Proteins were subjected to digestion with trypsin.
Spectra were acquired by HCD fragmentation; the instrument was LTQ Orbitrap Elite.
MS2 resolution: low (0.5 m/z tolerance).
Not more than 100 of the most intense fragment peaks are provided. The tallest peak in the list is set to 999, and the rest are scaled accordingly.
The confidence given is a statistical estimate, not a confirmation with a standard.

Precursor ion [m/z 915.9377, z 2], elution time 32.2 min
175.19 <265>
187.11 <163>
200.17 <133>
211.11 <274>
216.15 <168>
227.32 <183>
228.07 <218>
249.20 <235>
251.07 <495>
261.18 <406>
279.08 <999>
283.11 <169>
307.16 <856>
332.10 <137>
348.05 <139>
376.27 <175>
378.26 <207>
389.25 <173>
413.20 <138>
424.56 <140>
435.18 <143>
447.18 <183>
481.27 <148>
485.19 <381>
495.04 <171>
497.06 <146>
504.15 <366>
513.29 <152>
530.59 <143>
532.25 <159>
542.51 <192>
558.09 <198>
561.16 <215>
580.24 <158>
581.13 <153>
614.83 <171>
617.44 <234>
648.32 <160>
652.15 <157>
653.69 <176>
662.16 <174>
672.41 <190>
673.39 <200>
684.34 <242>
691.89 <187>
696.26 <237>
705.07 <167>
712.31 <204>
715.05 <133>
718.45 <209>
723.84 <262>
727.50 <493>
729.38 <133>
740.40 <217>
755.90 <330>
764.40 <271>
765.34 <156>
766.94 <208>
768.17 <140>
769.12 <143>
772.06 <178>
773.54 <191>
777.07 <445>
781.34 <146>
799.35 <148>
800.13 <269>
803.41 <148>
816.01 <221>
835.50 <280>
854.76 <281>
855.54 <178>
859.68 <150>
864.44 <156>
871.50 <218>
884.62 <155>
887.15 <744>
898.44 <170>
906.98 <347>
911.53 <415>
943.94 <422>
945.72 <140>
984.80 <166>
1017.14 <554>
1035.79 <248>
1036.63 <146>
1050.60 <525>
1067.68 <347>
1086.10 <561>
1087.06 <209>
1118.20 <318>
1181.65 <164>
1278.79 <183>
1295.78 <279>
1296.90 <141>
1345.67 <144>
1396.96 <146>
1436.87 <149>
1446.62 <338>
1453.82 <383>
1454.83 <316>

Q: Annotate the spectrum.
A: y2+ +NK 261.18, y3+ +K 389.25, y4+ +D 504.15, y5+ +I 617.44, y7+ +AF 835.50, y9+ +SQ 1050.60, y10+ +M 1181.65, y11+ +N 1295.78, y11++ 648.32, y13+ +GT 1453.82, y13++ 727.50, y14++ +V 777.07, b2+ +DY 279.08, b3+ +V 378.26, b4+ +G 435.18, b7+ +TNM 781.34, b10+ +SQA 1067.68, a2+ 251.07, y6+ or b7-NH3+ 764.40, precursor-H2O++ 906.98, y11+ M+1 1296.90, y13+ M+1 1454.83

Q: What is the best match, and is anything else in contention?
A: DYVGTNMSQAFIDKNK
Confidence: secure, 99%

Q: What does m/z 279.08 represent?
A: Ion b2+ is the peak at m/z 279.08: the first 2 residues (DY), charge 1+.

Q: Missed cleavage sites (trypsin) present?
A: Number missed: 1, directly after K14.

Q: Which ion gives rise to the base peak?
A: m/z 279.08: b2+, the first 2 residues (DY), charge 1+.

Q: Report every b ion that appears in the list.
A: b2, b3, b4, b7 and b10.